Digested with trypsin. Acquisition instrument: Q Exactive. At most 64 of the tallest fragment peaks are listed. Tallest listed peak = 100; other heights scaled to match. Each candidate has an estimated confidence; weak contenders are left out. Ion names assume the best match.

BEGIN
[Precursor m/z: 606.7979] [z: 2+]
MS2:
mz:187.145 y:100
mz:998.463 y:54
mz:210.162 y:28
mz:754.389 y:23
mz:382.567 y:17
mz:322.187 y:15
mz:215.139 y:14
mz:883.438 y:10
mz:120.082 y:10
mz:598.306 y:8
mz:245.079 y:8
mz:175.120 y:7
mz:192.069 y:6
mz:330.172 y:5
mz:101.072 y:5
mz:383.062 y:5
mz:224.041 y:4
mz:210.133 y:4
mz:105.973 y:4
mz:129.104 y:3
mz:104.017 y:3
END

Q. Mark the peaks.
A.
immonium F	120.082
y1	175.120
a2	187.145
b2	215.139
int DE	245.079
y2	322.187
b3	330.172
y4	598.306
y6	754.389
y7	883.438
y8	998.463

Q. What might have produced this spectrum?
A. TLDEGVFEFR
Match probability: 99%
Also possible: none in contention

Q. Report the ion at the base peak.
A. Identity of m/z 187.145: a2 - the first 2 residues (TL), charge 1+, minus CO.

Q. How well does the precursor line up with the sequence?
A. The theoretical m/z is 606.7984, which gives an error of -0.8 ppm.

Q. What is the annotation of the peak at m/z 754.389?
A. Peak m/z 754.389 -> y6: the last 6 residues (GVFEFR), charge 1+.

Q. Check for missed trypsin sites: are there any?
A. None were missed.